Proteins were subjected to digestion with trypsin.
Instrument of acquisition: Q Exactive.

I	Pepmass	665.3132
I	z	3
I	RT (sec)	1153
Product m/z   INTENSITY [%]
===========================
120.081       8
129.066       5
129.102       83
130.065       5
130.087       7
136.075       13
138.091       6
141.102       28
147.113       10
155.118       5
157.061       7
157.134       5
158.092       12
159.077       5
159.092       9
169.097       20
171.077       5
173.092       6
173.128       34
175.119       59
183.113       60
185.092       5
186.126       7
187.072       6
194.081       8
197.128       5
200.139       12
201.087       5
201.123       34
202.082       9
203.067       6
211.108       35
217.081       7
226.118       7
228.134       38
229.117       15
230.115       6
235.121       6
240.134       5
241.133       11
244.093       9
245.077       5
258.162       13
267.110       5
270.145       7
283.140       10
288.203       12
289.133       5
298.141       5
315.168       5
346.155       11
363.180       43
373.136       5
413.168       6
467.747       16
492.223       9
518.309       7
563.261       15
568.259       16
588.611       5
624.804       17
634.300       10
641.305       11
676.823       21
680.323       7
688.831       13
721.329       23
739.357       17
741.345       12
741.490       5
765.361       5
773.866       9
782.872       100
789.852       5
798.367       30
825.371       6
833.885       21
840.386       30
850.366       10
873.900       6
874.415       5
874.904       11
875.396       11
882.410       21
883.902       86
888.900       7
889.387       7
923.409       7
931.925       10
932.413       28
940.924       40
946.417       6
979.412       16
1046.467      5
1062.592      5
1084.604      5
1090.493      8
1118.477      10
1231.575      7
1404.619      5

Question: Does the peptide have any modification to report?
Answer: No, nothing to report.

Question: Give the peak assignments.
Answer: y(1) (175.119) | y(3) (363.180) | y(4) (492.223) | y(5) (563.261) | y(6) (634.300) | y(7) (721.329) | y(8) (850.366) | y(9) (979.412) | y(10)^2+ (568.259) | y(11)^2+ (624.804) | y(12)^2+ (688.831) | y(13)^2+ (739.357) | y(14)^2+ (782.872) | y(15)^2+ (840.386) | y(16)^2+ (883.902) | y(17)^2+ (940.924) | b(2) (228.134) | b(3) (315.168) | y(1)-NH3 (158.092) | y(2)-NH3 (289.133) | y(3)-NH3 (346.155) | y(11)-NH3 (1231.575) | y(12)-NH3^2+ (680.323) | y(14)-H2O^2+ (773.866) | y(16)-H2O^2+ (874.904) | y(16)-NH3^2+ (875.396) | y(17)-H2O^2+ (931.925) | y(17)-NH3^2+ (932.413) | b(2)-NH3 (211.108) | b(3)-NH3 (298.141) | b(4)-NH3 (413.168) | a(2) (200.139) | SA internal (159.077) | AE-CO internal (173.092) | EG internal (187.072) | AE internal (201.087) | NS internal (202.082) | SD internal (203.067) | ES internal (217.081) | TQ internal (230.115)

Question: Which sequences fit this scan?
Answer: LNSDSTQIREESAAEGMR - almost certain

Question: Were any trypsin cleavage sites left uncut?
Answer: 1 altogether: after R9.

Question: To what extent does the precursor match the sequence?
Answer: +0.3 ppm, based on a calculated m/z of 665.3130.

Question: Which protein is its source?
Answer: NADH dehydrogenase [ubiquinone] iron-sulfur protein 4, mitochondrial (AA0117_g9501, A0A177D463, Alternaria alternata), residues 54 to 71.

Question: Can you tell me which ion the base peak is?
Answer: m/z 782.872 corresponds to y(14)^2+, i.e. the last 14 residues (STQIREESAAEGMR), charge 2+.